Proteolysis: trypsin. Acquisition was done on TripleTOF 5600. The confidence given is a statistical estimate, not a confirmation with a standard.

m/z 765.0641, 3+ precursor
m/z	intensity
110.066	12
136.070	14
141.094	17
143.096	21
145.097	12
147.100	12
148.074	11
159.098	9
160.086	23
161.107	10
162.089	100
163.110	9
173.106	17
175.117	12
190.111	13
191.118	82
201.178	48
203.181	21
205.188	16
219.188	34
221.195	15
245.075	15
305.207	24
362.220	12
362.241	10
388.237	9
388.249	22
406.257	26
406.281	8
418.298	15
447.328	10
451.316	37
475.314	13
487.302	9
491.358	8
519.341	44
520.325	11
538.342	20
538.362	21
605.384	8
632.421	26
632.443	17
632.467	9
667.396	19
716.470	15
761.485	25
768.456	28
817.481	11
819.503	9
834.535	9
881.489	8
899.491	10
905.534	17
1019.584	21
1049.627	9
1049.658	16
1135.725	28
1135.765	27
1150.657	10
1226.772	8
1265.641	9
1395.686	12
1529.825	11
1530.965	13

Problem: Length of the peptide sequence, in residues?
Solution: 15 residues long.

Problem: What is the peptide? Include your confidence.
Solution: [iTRAQ8plex]-TILEGSNMDEMTESK[iTRAQ8plex]
Confidence in the match: 0.99
Other contenders: none

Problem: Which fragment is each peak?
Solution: 406.257 b1, 451.316 y1, 491.358 a2, 519.341 b2, 538.342 y2, 632.421 b3, 667.396 y3, 761.485 b4, 899.491 y5, 905.534 b6, 1019.584 b7, 1265.641 b9

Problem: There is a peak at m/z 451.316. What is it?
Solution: At m/z 451.316 the ion is y1, which denotes the last residue (K), charge 1+.